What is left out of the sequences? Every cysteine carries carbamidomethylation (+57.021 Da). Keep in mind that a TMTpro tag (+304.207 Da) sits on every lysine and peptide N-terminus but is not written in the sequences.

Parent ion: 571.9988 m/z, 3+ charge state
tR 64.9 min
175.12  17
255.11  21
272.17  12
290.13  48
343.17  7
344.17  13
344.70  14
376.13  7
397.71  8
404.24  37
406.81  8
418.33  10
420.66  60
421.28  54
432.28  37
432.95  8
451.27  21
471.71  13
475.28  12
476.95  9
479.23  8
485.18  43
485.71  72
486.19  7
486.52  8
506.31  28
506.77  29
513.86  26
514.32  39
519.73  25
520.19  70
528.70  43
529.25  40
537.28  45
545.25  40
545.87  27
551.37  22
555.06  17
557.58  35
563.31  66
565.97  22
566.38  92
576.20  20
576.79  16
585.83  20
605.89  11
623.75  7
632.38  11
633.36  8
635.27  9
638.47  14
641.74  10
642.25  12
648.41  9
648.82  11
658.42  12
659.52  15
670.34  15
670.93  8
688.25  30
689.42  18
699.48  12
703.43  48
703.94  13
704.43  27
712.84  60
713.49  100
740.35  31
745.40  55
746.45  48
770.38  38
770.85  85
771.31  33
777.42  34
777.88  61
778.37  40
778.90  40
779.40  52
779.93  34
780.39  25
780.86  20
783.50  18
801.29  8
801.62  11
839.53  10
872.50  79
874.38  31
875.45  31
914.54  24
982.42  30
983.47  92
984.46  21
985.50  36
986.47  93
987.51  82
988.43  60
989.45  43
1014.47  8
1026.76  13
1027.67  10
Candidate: LGVEHESLIGTVR 0.99
Chemical formula: C69[13C]7H129N19[15N]2O23; Calculated monoisotopic mass: 1712.9746 Da; Precursor mass error: -0.0 ppm; Share of listed intensity explained: 21%; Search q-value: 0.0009; Protein's organism: Streptomyces formicae; Neutral mass: 1712.975 Da; Order not fixed by the main ion series: V3-E4, T11-V12
Assigned peaks:
175.12 y1
418.33 b1
432.28 y4
432.95 y12+++
475.28 b2
485.71 b6++
506.77 y9++
528.70 b7++
545.25 y5
566.38 precursor-H2O+++
642.25 b9++
648.82 y12++
658.42 y6
670.34 b10++
703.43 b4
745.40 y7
770.85 b12++
874.38 y8

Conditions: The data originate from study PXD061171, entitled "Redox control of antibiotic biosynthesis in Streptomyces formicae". Organism of origin: Streptomyces formicae. Digestion enzyme: trypsin. Data were collected with CID fragmentation on Orbitrap Eclipse. The fragment scans are low resolution (about ±0.5 m/z).